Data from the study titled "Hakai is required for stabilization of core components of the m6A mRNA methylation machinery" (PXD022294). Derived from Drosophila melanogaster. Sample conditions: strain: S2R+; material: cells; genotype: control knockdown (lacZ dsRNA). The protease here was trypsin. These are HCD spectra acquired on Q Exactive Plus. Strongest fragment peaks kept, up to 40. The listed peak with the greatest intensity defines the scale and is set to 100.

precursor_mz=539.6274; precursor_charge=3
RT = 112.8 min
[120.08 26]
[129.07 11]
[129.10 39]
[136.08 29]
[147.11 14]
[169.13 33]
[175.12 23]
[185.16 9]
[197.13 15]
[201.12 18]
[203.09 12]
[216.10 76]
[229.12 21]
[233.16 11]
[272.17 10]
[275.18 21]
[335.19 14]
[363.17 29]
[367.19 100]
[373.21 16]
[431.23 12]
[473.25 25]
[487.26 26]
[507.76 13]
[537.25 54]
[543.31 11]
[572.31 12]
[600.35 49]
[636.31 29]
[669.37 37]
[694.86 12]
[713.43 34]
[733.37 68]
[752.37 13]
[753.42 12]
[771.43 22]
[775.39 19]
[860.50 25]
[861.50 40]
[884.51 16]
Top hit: VEIKDVSLPVSM(ox)QR (prob. 0.90)
Mods: oxidation on M12
Molecular formula: C69H121N19O23S
Monoisotopic mass: 1615.8603 Da
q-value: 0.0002
Source protein: Mec2 (Mec2, Q9VWL0)
Taxon: Drosophila melanogaster
Residues the ladder does not order: V1-E2, I3-S7, S11-Q13
Assignments: y(1) 175.12, a(2) 201.12, b(2) 229.12, y(6)-CH4SO(2+) 335.19, y(6)(2+) 367.19, y(4)-CH4SO 473.25, y(4) 537.25, y(5)-CH4SO 572.31, y(5) 636.31, y(6)-CH4SO 669.37, y(6) 733.37, b(7)-H2O 753.42, b(7) 771.43, b(8) 884.51
Apparently also in the isolation window: TNFLINTPR, charge 2, m/z 538.30; its peaks: b(2) 216.10, y(2) 272.17, b(3) 363.17, y(4) 487.26, y(5) 600.35, y(6) 713.43, y(7) 860.50